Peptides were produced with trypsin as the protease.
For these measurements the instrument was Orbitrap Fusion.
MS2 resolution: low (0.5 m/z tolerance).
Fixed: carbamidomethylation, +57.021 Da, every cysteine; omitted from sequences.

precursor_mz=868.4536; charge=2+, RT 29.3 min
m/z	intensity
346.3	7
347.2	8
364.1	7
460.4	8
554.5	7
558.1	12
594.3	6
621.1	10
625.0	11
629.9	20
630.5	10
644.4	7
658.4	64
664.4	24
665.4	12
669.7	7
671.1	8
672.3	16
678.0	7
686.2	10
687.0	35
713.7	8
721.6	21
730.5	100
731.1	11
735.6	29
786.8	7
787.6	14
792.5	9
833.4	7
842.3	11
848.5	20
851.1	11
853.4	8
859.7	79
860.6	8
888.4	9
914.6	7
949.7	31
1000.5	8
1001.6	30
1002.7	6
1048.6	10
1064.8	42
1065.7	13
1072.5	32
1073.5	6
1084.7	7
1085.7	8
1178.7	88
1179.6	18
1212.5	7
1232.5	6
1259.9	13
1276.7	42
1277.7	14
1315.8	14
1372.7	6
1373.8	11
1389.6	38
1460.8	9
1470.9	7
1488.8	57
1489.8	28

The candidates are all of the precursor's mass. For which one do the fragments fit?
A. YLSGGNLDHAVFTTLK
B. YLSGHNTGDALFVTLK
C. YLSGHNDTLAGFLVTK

C. Matched b and y ions by option: 8 for A, 13 for B and 24 for C.

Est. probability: 0.99
Ions assigned: b3-H2O 346.3 | y3 347.2 | b3 364.1 | y4 460.4 | b5 558.1 | a6 644.4 | y12++ 658.4 | y6 664.4 | y6 isotope 665.4 | b6 672.3 | y13-H2O++ 678.0 | y13++ 687.0 | y14-H2O++ 721.6 | y14++ 730.5 | y7 735.6 | b7 787.6 | y8 848.5 | prec-H2O++ 859.7 | b8 888.4 | y9 949.7 | b9 1001.6 | b9 isotope 1002.7 | y10 1064.8 | y10 isotope 1065.7 | b10 1072.5 | b10 isotope 1073.5 | y11 1178.7 | y11 isotope 1179.6 | b12 1276.7 | b12 isotope 1277.7 | y12 1315.8 | b13 1389.6 | a14 1460.8 | b14-H2O 1470.9 | b14 1488.8 | b14 isotope 1489.8